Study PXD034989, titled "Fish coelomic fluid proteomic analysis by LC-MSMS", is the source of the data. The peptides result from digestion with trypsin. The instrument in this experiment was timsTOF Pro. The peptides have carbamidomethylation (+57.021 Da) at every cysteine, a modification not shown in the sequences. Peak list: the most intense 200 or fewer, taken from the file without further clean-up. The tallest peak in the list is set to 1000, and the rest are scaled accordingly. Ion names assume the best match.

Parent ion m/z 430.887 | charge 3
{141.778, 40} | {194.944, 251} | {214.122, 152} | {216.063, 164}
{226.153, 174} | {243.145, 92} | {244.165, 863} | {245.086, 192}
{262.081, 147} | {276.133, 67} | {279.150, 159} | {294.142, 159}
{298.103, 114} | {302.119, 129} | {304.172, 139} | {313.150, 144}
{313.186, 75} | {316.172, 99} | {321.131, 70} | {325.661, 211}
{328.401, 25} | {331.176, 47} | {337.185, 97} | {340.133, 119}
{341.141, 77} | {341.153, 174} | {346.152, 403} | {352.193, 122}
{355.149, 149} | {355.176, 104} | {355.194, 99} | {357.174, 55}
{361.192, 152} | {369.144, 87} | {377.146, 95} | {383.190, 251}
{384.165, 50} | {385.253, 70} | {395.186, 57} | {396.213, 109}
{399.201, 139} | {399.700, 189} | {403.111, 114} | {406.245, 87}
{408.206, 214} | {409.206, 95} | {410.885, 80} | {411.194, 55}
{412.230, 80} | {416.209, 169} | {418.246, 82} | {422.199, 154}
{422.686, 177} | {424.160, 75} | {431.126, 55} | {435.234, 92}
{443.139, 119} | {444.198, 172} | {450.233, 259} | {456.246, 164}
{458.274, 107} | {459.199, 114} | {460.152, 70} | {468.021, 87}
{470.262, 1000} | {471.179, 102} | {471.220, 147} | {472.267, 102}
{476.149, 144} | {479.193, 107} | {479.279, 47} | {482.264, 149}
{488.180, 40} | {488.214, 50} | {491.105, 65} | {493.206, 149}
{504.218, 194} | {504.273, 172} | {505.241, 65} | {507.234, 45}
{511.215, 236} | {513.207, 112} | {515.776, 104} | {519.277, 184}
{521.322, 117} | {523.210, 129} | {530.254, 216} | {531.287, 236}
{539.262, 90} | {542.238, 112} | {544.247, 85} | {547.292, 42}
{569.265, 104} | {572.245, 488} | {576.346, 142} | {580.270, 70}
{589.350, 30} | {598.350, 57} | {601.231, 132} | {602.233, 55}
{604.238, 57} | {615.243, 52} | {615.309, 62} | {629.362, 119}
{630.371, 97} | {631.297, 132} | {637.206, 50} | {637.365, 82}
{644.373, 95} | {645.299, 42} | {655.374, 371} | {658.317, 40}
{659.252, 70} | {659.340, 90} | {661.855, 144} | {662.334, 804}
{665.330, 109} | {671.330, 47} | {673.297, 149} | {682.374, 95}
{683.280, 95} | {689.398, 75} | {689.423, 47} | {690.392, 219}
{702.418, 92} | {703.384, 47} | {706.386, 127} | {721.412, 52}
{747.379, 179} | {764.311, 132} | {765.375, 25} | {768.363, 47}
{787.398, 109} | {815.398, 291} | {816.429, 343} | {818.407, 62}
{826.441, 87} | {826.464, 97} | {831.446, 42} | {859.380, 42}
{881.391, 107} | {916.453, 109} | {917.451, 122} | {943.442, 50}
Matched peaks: y4 = 470.262, y2 = 244.165, y6 = 655.374, y7 = 815.398, y7^2 = 408.206, y2-18 = 226.153, y7-18^2 = 399.201, y8 isotope = 917.451, y8 = 916.453, y3-18 = 355.194, y6-18 = 637.365, y5 = 598.350
Leading candidate: NFLTCGKPEPK (confidence 98%)
Matched intensity: 18%
Residues whose order the peaks leave open: N1-L3, P8-E9, P10-K11